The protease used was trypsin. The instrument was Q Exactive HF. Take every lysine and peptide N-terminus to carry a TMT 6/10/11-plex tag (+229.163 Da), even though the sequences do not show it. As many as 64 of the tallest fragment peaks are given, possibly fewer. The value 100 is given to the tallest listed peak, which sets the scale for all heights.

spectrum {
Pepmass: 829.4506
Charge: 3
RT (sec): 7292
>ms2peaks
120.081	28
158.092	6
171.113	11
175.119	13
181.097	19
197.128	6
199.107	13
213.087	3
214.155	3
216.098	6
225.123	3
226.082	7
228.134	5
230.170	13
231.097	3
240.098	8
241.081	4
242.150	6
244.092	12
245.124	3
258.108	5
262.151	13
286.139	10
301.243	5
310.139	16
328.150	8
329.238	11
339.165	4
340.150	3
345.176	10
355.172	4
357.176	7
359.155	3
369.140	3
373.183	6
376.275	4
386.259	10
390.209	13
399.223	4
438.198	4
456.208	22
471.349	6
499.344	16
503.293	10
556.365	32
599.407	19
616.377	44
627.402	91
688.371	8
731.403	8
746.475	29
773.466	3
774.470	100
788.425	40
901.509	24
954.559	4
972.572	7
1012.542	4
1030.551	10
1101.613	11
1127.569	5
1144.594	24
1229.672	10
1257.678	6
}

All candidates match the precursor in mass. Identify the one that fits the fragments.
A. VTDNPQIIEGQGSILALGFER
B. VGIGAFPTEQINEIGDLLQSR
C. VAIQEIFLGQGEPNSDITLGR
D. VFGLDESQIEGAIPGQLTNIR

B: VGIGAFPTEQINEIGDLLQSR.

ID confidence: 99%
Peak labels: 120.081 is imm. F, 158.092 is y1-NH3, 171.113 is int GI, 175.119 is y1, 181.097 is int PT-H2O, 199.107 is int PT, 213.087 is int TE-H2O, 214.155 is int QI-CO, 216.098 is int QS, 226.082 is int NE-H2O, 228.134 is int IN, 230.170 is tag ion, 231.097 is int TE, 240.098 is int EQ-H2O, 242.150 is int QI, 244.092 is int NE, 245.124 is y2-NH3, 258.108 is int EQ, 262.151 is y2, 286.139 is int IGD, 301.243 is a1, 310.139 is int PTE-H2O, 328.150 is int PTE, 329.238 is b1, 339.165 is int INE-H2O, 357.176 is int INE, 359.155 is int TEQ, 373.183 is y3-NH3, 386.259 is b2, 390.209 is y3, 399.223 is int IGDL, 456.208 is int PTEQ, 471.349 is a3, 499.344 is b3, 503.293 is y4, 556.365 is b4, 599.407 is a5, 616.377 is y5, 627.402 is b5, 731.403 is y6, 746.475 is a6, 774.470 is b6, 788.425 is y7, 901.509 is y8, 954.559 is b8-H2O, 972.572 is b8, 1012.542 is y9-H2O, 1030.551 is y9, 1101.613 is b9, 1127.569 is y10-NH3, 1144.594 is y10, 1229.672 is b10, 1257.678 is y11